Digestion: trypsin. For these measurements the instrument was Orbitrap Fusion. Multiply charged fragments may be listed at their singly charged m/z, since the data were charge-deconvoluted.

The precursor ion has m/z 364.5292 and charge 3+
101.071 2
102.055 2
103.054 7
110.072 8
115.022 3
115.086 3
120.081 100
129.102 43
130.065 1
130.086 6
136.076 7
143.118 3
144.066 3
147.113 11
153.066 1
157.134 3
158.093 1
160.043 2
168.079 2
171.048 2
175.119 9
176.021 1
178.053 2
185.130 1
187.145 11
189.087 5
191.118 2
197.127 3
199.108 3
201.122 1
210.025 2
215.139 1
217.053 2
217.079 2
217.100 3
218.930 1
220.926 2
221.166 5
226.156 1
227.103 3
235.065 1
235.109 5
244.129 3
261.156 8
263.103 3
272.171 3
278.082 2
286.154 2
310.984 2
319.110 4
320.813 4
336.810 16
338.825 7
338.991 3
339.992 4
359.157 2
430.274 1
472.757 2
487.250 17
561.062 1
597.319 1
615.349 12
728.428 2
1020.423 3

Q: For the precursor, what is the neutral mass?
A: Evaluating 3 × (m/z − 1.00728) gives 1090.566 Da.

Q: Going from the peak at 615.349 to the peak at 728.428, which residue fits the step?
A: Difference 113.079, in line with leucine or isoleucine (L/I) (residue mass 113.084).

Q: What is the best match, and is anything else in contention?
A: FDTIKPENK (high, 99%)

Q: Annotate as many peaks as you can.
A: 147.113: y1, 261.156: y2, 487.250: y4, 244.129: y4^2+, 615.349: y5, 728.428: y6, 472.757: y8^2+, 263.103: b2, 129.102: y1-H2O, 130.086: y1-NH3, 235.109: a2, 187.145: TI-CO internal, 197.127: TI-H2O internal, 199.108: PE-CO internal, 215.139: TI internal, 226.156: KP internal, 227.103: PE internal, 102.055: immonium E, 120.081: immonium F

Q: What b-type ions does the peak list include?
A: b2.

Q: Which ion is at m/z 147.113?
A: What appears at m/z 147.113 is y1, namely the last residue (K), charge 1+.

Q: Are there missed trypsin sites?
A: No.